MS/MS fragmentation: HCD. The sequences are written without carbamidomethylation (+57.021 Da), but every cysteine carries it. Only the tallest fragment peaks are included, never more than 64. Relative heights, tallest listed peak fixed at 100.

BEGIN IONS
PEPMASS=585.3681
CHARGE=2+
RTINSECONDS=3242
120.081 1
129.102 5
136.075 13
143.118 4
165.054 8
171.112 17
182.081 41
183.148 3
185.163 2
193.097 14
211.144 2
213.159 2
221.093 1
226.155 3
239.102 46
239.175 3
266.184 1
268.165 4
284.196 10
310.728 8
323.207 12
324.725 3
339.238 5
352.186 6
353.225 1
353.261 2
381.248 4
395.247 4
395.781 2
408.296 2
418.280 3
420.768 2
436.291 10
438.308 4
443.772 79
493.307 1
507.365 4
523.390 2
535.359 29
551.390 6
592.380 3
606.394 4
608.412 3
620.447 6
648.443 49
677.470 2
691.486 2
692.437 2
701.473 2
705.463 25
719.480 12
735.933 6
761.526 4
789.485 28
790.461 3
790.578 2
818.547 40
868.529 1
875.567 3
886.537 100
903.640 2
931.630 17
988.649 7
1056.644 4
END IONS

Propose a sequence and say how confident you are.
LGLPPKIVIGY
Confidence in the match: secure

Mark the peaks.
mz,ion
182.081,y1
239.102,y2
352.186,y3
692.437,y6
789.485,y7
395.247,y7++
886.537,y8
443.772,y8++
1056.644,y10
171.112,b2
284.196,b3
381.248,b4
606.394,b6
719.480,b7
818.547,b8
931.630,b9
988.649,b10
221.093,y2-H2O
266.184,b3-H2O
701.473,b7-H2O
143.118,a2
691.486,a7
903.640,a9
183.148,int. LP-CO
185.163,int. IV-CO
211.144,int. LP
213.159,int. IV
226.155,int. PK
268.165,int. GLP
323.207,int. PPK
339.238,int. PKI
436.291,int. LPPK
438.308,int. PKIV
535.359,int. PPKIV
551.390,int. PKIVI
608.412,int. PKIVIG
648.443,int. PPKIVI
136.075,immonium Y

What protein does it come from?
Eukaryotic translation initiation factor 4E (EIF4E, P06730), residues 187 to 197.

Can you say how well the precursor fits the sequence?
The calculated m/z equals 585.3683; accordingly, the error equals -0.3 ppm.

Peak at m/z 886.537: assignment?
You are looking at y8 at m/z 886.537, which corresponds to the last 8 residues (PPKIVIGY), charge 1+.